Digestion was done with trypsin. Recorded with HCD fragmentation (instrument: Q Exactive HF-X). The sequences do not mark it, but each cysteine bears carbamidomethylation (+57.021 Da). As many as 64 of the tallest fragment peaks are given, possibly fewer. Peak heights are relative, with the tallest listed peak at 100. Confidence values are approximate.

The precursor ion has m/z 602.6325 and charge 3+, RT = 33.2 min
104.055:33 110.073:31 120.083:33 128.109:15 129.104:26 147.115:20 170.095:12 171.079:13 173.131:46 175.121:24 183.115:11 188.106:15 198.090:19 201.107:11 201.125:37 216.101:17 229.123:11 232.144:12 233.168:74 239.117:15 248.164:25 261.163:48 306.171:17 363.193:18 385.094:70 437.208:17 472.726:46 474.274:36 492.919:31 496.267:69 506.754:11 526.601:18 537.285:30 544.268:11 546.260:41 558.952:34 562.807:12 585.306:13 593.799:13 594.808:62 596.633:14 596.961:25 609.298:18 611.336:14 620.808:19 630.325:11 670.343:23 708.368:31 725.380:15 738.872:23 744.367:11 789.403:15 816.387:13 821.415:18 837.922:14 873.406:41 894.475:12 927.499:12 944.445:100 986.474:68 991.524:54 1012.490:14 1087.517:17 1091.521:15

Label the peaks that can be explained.
mz,ion
175.121,y1
474.274,y4
611.336,y5
306.171,y5++
725.380,y6
363.193,y6++
1012.490,y9
506.754,y9++
620.808,y11++
670.343,y12++
738.872,y13++
492.919,y13+++
789.403,y14++
526.601,y14+++
837.922,y15++
558.952,y15+++
816.387,b15++
229.123,y4-NH3++
201.107,a2
596.633,p-H2O+++
596.961,p-NH3+++
104.055,Imm-M
110.073,Imm-H

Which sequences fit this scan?
MPTHVEVSAENHGLER (prob. 99%)